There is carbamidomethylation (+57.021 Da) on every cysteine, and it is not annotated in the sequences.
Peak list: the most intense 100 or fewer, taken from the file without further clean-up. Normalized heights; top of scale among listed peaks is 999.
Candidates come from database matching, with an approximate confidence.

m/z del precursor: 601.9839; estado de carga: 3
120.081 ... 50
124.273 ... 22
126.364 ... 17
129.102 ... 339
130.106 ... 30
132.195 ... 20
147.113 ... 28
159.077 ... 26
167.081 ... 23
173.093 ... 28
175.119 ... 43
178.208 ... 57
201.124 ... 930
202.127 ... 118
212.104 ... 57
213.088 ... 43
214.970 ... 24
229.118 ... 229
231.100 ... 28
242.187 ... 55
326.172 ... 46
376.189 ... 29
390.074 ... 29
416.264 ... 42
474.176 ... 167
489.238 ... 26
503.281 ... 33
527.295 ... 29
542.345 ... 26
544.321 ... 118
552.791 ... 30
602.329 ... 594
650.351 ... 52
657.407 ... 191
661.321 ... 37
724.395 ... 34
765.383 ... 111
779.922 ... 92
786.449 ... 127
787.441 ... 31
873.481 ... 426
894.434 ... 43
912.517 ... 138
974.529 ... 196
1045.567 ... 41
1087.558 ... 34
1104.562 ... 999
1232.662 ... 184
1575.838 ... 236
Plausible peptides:
* DLETLKPLEDFENLK | 99%
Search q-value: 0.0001; Protein: Acidic leucine-rich nuclear phosphoprotein 32 family member A (LOC113500458, A0A7E5WA41); Species: Trichoplusia ni; Observed mass: 1802.930 Da
Peaks accounted for: 120.081 imm F; 129.102 y1-H2O; 130.106 y1-H2O 13C; 147.113 y1; 201.124 a2; 202.127 a2 13C; 213.088 internal ET-H2O; 229.118 b2; 231.100 internal ET; 242.187 y2-H2O; 503.281 y4; 552.791 y9^2; 650.351 y5; 765.383 y6; 779.922 y13-NH3^2; 894.434 y7; 1087.558 y9-NH3; 1104.562 y9; 1232.662 y10; 1575.838 y13

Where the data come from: The study covers Spodoptera frugiperda and Trichoplusia ni. Experimental condition: strain: High Five; material: cells; extract: tryptic peptides, high pH reversed-phase prefractionated; method: MaxQuant Andromeda peak list, HCD FTMS. Proteins were proteolysed with trypsin. Fragment m/z values are singly charged equivalents where a charge could be assigned, and as recorded otherwise.